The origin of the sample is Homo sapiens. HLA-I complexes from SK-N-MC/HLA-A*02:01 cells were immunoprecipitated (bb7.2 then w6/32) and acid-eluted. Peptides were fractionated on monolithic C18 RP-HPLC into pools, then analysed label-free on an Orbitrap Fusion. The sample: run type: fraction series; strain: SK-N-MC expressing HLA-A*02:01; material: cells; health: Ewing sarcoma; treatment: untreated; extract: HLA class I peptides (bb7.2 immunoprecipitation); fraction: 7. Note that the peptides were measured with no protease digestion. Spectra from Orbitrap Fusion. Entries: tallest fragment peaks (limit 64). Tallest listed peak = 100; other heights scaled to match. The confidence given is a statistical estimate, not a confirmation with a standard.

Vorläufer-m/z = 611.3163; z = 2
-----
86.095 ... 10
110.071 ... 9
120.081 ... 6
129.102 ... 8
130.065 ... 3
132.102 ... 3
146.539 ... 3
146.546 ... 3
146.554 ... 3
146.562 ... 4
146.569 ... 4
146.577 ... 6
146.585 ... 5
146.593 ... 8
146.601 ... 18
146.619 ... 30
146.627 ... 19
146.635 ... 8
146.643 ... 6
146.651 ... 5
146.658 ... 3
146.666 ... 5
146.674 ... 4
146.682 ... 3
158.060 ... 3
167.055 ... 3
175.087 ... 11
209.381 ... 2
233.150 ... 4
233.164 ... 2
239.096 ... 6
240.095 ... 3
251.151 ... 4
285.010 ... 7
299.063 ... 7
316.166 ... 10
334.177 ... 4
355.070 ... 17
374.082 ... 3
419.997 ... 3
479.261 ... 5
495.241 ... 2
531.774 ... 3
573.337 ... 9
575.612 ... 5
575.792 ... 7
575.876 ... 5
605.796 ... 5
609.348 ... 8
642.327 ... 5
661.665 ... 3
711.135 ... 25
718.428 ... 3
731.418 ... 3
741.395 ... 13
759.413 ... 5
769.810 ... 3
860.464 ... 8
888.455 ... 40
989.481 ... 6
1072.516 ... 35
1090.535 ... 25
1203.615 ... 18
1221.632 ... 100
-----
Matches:
1) HLLDYVM(ox)TTL: 0.99
PTMs: oxidation on M7
Elemental formula: C55H88N12O17S
Calculated mass: 1220.6111 Da
Share of listed intensity explained: 20%
From protein: Pachytene checkpoint protein 2 homolog (TRIP13, Q15645)
Organism: Homo sapiens
Residues whose order the peaks leave open: H1-L2, L3-D4, M7-T8
Peak labels: 132.102 = y1, 233.150 = y2, 251.151 = b2, 479.261 = b4, 642.327 = b5, 741.395 = b6, 989.481 = b8, 495.241 = b8++, 1090.535 = b9, 1072.516 = b9-H2O, 86.095 = imm. L/I, 110.071 = imm. H